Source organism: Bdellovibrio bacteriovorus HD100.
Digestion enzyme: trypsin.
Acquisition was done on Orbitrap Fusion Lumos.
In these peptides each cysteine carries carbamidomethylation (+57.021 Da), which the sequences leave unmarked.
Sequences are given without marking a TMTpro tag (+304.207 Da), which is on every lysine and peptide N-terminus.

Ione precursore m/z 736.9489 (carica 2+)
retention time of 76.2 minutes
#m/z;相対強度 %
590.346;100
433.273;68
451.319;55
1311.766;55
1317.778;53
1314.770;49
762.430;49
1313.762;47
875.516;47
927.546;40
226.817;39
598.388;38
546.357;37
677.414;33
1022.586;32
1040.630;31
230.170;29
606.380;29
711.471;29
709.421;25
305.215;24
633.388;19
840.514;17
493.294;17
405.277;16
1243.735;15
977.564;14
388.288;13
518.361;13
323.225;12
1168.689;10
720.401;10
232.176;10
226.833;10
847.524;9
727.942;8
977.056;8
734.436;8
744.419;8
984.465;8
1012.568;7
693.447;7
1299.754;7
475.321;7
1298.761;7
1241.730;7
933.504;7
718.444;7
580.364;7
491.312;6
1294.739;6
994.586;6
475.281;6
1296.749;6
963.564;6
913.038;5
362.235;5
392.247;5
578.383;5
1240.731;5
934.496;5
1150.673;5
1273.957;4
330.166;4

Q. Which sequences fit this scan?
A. QISELFK (secure, 99%)

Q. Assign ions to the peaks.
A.
| m/z | ion |
|---|---|
| 433.27 | b1 |
| 451.32 | y1 |
| 762.43 | b4 |
| 875.52 | b5 |
| 927.55 | y5 |
| 598.39 | y2 |
| 546.36 | b2 |
| 1022.59 | b6 |
| 1040.63 | y6 |
| 711.47 | y3 |
| 305.22 | intact tag |
| 633.39 | b3 |
| 840.51 | y4 |
| 405.28 | a1 |
| 518.36 | a2 |
| 847.52 | a5 |
| 727.94 | parent-H2O²⁺ |
| 734.44 | a4 |
| 744.42 | b4-H2O |
| 994.59 | a6 |
| 330.17 | internal-ISE |

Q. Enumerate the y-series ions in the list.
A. y1, y2, y3, y4, y5 and y6.

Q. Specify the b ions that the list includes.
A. b1, b2, b3, b4, b5 and b6.